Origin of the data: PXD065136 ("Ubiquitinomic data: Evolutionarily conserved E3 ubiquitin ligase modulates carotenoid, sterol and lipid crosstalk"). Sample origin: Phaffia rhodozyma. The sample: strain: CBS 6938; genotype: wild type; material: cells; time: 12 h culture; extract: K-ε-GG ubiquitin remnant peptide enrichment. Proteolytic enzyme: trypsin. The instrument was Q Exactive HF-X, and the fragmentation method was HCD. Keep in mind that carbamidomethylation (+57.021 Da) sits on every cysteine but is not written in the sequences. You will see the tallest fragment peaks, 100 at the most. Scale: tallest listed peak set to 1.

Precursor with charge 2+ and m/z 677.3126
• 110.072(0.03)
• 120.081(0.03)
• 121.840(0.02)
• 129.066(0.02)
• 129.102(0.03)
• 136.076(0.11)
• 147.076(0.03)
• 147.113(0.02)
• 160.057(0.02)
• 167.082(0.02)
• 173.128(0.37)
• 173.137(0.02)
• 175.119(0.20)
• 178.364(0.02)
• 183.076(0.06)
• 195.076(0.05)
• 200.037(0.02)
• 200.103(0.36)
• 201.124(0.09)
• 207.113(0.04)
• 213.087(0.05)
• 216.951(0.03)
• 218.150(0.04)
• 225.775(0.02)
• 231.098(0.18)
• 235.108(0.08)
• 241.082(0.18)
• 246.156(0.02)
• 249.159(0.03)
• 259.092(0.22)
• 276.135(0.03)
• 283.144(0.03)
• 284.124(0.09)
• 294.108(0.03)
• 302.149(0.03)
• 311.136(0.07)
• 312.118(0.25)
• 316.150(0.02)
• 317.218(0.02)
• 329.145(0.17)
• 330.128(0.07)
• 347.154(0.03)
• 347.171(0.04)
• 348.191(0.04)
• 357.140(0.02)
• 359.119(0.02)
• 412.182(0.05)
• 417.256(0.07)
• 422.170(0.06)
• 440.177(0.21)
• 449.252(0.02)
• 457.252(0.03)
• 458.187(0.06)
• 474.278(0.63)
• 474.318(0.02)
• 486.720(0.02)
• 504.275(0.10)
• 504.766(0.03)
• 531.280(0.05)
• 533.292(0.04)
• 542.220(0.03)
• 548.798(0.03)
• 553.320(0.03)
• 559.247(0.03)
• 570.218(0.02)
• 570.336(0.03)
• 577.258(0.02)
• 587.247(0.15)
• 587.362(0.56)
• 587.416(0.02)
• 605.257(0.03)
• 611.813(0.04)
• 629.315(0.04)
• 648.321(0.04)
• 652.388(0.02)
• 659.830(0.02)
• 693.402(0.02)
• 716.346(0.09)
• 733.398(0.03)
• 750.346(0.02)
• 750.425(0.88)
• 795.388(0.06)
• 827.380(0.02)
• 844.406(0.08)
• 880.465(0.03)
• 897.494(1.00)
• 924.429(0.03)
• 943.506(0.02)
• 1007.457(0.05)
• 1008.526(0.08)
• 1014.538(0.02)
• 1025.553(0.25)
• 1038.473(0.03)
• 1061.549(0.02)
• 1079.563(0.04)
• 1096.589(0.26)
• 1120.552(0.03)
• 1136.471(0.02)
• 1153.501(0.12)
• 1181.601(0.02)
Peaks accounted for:
* 147.11 = y1 +K
* 218.15 = y2 +A
* 317.22 = y3 +V
* 533.29 = y5 +SE
* 648.32 = y6 +D
* 795.39 = y7 +F
* 924.43 = y8 +E
* 1038.47 = y9 +N
* 1153.50 = y10 +D
* 577.26 = y10²⁺
* 201.12 = b2 +TV
* 316.15 = b3 +D
* 1136.47 = b10
* 129.10 = y1-H2O
* 412.18 = b4-H2O
* 173.13 = a2
* 120.08 = imm. F
Leading candidate: TVDNEFDSEVAK
Match probability: 0.90
PTMs: none
Theoretical neutral mass: 1352.6096 Da
Intensity explained: 11%
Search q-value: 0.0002
Protein match: Bar-domain-containing protein (A0A0F7SM95)